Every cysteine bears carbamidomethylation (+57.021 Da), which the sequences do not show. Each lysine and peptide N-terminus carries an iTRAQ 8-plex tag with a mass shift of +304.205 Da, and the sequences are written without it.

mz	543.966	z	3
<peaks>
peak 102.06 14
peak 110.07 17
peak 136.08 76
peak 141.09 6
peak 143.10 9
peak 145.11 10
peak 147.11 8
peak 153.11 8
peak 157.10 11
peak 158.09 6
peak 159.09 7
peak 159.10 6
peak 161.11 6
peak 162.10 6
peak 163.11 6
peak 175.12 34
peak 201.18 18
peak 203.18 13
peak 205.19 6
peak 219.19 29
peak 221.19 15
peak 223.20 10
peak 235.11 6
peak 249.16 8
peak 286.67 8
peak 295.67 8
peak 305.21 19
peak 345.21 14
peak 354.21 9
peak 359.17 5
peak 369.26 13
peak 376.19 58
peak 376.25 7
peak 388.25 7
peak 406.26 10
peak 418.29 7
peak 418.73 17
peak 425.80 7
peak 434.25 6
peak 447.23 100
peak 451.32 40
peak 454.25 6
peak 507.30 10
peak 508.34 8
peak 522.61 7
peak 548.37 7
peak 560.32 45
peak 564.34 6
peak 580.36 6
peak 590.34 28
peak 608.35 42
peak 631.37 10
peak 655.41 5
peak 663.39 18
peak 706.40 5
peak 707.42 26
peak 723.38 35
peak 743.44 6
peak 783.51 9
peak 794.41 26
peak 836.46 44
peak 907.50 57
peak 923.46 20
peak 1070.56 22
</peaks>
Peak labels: 102.06 immonium E, 136.08 immonium Y, 158.09 y1-NH3, 175.12 y1, 235.11 int AY, 305.21 intact tag, 359.17 y4-NH3, 376.19 y4, 406.26 b1, 447.23 y5, 507.30 b2, 560.32 y6, 580.36 a3, 590.34 b3-H2O, 608.35 b3, 707.42 b4, 723.38 y7, 794.41 y8, 836.46 b5, 907.50 b6, 923.46 y9, 1070.56 b7
Potential peptides:
1. TTTVEAYIAGSGR | 99%
PTMs: only the fixed ones
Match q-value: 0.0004
Protein: proline--tRNA ligase (PTTT1_LOCUS33658, A0A8J9SD22)
Position in protein: 186-198
Protein's organism: Phaeodactylum tricornutum
Order taken from the database: G10-G12

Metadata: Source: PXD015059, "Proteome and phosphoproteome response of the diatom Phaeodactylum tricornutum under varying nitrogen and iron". Taxon: Phaeodactylum tricornutum. The peptides come from proteins digested with trypsin. Measured on LTQ Orbitrap Velos.